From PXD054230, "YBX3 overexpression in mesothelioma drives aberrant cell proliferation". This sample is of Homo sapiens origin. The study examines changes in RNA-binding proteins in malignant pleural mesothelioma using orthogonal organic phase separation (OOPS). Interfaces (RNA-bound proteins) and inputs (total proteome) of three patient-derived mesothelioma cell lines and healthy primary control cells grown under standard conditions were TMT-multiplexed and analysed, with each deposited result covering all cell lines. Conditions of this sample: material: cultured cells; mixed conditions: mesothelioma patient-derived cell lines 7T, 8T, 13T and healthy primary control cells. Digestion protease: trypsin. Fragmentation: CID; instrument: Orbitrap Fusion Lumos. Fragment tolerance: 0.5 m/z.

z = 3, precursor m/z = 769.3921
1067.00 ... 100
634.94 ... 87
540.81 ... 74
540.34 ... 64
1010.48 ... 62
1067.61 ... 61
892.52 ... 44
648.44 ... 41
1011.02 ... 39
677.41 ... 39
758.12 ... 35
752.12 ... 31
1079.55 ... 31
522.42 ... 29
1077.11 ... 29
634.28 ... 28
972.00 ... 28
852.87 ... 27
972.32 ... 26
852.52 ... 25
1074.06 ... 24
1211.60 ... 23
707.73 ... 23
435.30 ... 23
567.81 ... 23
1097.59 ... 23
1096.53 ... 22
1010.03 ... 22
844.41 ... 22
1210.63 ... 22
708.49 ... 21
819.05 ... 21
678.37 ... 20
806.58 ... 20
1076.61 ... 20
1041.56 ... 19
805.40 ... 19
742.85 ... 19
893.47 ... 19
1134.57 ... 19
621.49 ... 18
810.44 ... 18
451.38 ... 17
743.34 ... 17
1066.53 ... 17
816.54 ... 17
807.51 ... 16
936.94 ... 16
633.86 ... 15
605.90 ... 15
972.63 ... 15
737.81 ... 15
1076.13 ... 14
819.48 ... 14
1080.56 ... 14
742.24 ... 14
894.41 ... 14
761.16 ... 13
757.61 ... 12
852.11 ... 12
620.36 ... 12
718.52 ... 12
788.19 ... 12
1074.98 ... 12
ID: (tmtpro)-LQQGYNAMGFSQGGQFLR
Confidence in the match: 0.99
Mods: a TMTpro tag on the N-terminus
Theoretical neutral mass: 2305.1598 Da
Organism: Homo sapiens
Order not shown by the fragments: L1-A7, G14-Q15
Ions assigned:
435.30	y3
620.36	y5
634.28	b9++
677.41	y6
678.37	y6 isotope
805.40	y7
806.58	b12-H2O++
892.52	y8
893.47	y8 isotope
1010.48	b16++
1067.00	b17++
1079.55	b7
1080.56	b7 isotope
1096.53	y10
1210.63	b8